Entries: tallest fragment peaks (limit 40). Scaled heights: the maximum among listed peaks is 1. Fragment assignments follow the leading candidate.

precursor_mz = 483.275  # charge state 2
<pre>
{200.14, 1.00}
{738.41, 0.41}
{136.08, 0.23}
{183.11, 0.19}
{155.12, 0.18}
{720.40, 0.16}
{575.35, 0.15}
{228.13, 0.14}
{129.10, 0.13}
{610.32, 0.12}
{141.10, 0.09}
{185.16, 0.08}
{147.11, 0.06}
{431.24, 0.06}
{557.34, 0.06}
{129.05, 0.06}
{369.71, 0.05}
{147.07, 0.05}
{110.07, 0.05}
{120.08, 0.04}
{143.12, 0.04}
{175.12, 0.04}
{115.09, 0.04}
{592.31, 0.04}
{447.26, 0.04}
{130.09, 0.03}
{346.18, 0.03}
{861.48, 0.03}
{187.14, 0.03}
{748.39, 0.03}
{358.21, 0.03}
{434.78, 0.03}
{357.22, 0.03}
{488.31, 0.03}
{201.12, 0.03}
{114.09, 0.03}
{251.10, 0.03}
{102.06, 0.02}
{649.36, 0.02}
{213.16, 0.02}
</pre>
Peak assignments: {"y1": 147.11, "y5": 575.35, "y6": 738.41, "y6(2+)": 369.71, "b2": 228.13, "b6": 748.39, "y1-H2O": 129.10, "y1-NH3": 130.09, "y2-NH3": 201.12, "a2": 200.14, "a6": 720.40, "imm Y": 136.08}
Sequence: LNYMLLAK - 0.90
Formula: C45H76N10O11S
Calculated mass: 964.5416 Da
Matched intensity: 61%
Backbone bonds with an ion: 4 of 7
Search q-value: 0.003
Organism: Homo sapiens

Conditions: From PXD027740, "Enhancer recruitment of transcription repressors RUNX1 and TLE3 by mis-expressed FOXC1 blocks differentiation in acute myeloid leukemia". organism=Homo sapiens. Sample conditions: clinical group: acute myeloid leukemia; treatment: FOXC1 antibody pull-down; extract: RIME immunoprecipitate. The peptides result from digestion with trypsin. Fragmentation: HCD; instrument: Q Exactive.